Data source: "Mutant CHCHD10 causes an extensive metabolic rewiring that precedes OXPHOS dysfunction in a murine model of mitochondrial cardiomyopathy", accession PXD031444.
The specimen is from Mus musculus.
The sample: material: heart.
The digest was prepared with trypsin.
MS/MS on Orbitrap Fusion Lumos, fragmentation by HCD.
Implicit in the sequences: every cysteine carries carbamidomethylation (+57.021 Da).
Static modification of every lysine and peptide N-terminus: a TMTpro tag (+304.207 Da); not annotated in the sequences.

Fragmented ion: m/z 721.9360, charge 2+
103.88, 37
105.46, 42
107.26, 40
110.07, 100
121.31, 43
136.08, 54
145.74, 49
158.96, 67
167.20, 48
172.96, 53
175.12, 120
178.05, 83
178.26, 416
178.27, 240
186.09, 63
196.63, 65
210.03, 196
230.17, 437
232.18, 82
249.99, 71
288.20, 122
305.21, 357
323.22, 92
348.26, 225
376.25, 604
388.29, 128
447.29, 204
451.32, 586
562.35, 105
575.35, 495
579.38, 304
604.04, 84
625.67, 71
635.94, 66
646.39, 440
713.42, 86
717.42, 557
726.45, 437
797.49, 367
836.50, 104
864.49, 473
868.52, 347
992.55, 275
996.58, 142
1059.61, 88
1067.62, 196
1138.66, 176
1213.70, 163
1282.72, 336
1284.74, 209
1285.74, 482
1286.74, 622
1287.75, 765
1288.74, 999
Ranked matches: {"AAQAAFQK": "99%"}
Calculated mass: 1441.8538 Da
Precursor mass error: +2.5 ppm
Matched intensity: 48%
Cleavages seen: 7 of 7
Peak identities:
ion	m/z
whole tag	305.21
a1	348.26
b1	376.25
b2	447.29
y1	451.32
y2-NH3	562.35
b3	575.35
y2	579.38
b4	646.39
parent-NH3²⁺	713.42
b5	717.42
y3	726.45
y4	797.49
a6	836.50
b6	864.49
y5	868.52
b7	992.55
y6	996.58
y7	1067.62